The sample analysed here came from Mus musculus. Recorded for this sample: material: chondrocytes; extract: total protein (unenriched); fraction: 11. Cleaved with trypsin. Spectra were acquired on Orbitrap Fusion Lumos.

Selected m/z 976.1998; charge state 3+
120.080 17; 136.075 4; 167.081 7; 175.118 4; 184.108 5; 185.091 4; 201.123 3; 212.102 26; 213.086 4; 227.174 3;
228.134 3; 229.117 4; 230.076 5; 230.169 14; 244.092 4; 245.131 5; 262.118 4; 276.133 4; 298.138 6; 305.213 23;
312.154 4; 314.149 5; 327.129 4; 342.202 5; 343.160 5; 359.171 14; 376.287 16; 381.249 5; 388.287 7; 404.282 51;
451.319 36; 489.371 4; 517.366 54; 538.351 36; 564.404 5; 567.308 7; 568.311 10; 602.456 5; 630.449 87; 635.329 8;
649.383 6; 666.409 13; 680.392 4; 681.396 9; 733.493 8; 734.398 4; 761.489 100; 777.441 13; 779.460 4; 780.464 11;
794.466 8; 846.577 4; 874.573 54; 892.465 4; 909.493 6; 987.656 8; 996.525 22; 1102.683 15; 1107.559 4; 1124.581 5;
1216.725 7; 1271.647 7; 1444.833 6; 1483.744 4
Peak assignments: 451.32 -> y1+ +K[TMTpro] | 538.35 -> y2+ +S | 666.41 -> y3+ +Q | 794.47 -> y4+ +Q | 909.49 -> y5+ +D | 996.53 -> y6+ +S | 1124.58 -> y7+ +Q | 1271.65 -> y8+ +F | 404.28 -> b1+ +[TMTpro]-V | 517.37 -> b2+ +I | 630.45 -> b3+ +L | 761.49 -> b4+ +M | 874.57 -> b5+ +L | 987.66 -> b6+ +L | 1102.68 -> b7+ +D | 1216.73 -> b8+ +N | 1444.83 -> b10+ +LD | 649.38 -> y3-NH3+ | 777.44 -> y4-NH3+ | 892.47 -> y5-NH3+ | 1107.56 -> y7-NH3+ | 376.29 -> a1+ | 489.37 -> a2+ | 602.46 -> a3+ | 733.49 -> a4+ | 846.58 -> a5+ | 184.11 -> internal PN-CO | 185.09 -> internal DP-CO | 201.12 -> internal LD-CO | 212.10 -> internal PN | 213.09 -> internal DP | 227.17 -> internal IL | 228.13 -> internal NL | 229.12 -> internal LD | 230.08 -> internal DN | 244.09 -> internal DQ | 245.13 -> internal LM | 262.12 -> internal NF | 276.13 -> internal FQ | 327.13 -> internal DPN | 342.20 -> internal LLD | 343.16 -> internal LDN | 359.17 -> internal PNF | 120.08 -> immonium F | 305.21 -> tag ion
Best hit: [TMTpro]-VILMLLDNLDPNFQSDQQSK[TMTpro]
Assignment confidence: 99%
Modified residues: a TMTpro tag on the N-terminus and a TMTpro tag on K20
Calculated monoisotopic mass: 2925.5767 Da
Precursor mass error: +0.3 ppm
Share of listed intensity explained: 86%
Bonds covered: 17 of 19
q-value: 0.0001
Source protein: Histone-lysine N-methyltransferase EHMT2 (Ehmt2, Q9Z148)
Species: Mus musculus
Measured neutral mass: 2925.578 Da
Order not shown by the fragments: L9-D10, P11-N12